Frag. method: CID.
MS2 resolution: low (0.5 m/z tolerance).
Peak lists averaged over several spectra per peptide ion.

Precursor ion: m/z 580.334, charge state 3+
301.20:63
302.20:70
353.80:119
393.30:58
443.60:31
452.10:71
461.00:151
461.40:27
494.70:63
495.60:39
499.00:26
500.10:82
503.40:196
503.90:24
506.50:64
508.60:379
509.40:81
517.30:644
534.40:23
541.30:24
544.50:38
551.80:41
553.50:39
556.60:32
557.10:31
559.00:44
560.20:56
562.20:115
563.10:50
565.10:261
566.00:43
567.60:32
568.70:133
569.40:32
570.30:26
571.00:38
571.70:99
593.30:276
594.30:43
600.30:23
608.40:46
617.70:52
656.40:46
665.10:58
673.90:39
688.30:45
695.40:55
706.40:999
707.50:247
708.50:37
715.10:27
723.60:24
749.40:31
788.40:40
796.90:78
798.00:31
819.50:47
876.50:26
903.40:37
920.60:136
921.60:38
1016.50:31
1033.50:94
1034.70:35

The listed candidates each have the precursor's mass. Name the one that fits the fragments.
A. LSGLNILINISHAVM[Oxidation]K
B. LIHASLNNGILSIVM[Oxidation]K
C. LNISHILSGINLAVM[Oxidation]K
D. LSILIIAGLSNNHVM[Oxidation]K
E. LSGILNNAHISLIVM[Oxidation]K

B, i.e. LIHASLNNGILSIVM[Oxidation]K.

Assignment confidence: 0.99
Fragment matches: y6^2+ 353.80; y3 393.30; b9^2+ 461.00; b10-18^2+ 508.60; b10^2+ 517.30; b11-18^2+ 565.10; y5 593.30; y5 13C 594.30; y6 706.40; y6 13C 707.50; b14^2+ 723.60; b7 749.40; y7 819.50; y8 876.50; b9 920.60; b9 13C 921.60; b10 1033.50; b10 13C 1034.70